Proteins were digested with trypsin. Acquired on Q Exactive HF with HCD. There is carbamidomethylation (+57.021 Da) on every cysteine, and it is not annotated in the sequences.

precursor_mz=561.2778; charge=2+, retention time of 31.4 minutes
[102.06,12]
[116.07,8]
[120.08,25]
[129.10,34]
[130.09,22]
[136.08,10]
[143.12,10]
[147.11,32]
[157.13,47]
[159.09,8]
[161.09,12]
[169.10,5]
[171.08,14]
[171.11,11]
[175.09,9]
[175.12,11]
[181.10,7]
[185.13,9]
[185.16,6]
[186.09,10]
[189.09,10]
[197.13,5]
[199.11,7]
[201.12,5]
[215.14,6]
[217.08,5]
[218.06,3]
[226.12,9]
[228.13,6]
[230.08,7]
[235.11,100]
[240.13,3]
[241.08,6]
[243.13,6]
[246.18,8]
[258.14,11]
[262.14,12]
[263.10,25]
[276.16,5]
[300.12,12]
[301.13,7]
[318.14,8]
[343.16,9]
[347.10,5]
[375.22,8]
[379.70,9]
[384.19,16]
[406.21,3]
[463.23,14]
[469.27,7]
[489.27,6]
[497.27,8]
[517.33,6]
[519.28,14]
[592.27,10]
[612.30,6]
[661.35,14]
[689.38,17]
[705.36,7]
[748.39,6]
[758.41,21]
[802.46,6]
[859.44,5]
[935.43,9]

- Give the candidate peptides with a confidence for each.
  DFTPTANIDK, firm, 99%

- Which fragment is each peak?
  a2 235.11 | y1-H2O 129.10 | y1 147.11 | b2 263.10 | immonium F 120.08 | y1-NH3 130.09 | y7 758.41 | internal PTAN 384.19 | y6 661.35 | y2 262.14 | internal NID 343.16 | y7²⁺ 379.70 | y3 375.22 | internal PTANI 497.27 | internal PTANID 612.30 | y4 489.27 | y8 859.44
Looks chimeric with: ALNDLEGCVK, charge 2, m/z 559.78; its peaks: b2 185.13 | y2 246.18 | y3 406.21 | y4 463.23 | y5 592.27 | y6 705.36